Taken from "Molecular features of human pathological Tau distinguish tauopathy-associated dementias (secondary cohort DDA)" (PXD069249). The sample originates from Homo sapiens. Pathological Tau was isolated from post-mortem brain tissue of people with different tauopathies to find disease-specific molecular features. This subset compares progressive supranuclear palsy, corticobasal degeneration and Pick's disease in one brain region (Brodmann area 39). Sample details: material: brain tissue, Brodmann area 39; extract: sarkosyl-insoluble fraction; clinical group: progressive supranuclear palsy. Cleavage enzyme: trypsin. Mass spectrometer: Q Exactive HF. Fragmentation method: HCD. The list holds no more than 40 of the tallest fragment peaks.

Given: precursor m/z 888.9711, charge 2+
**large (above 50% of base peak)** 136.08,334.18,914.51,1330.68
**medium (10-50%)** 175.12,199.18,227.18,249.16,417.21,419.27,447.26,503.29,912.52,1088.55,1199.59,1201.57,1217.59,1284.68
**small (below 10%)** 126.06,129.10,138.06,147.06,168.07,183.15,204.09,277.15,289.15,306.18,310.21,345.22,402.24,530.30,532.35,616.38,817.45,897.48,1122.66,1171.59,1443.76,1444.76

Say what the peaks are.
- immonium Y, 136.08
- y1, 175.12
- IL-CO internal, 199.18
- IL internal, 227.18
- YI-CO internal, 249.16
- YI internal, 277.15
- a3, 306.18
- b3, 334.18
- y3, 345.22
- a4, 419.27
- b4, 447.26
- y5, 503.29
- y6, 616.38
- y8, 817.45
- y9-NH3, 897.48
- y9, 914.51
- y10, 1088.55
- y11-H2O, 1199.59
- y11, 1217.59
- y12, 1330.68
- y13, 1443.76
- y13 isotope, 1444.76

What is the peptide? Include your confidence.
LGYILT[Formyl]C[Propionamide]PSNLGTGLR - 0.90

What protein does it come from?
Creatine kinase S-type, mitochondrial (CKMT2, P17540), residues 311 to 326 (not unique: other genes encoding it, 2).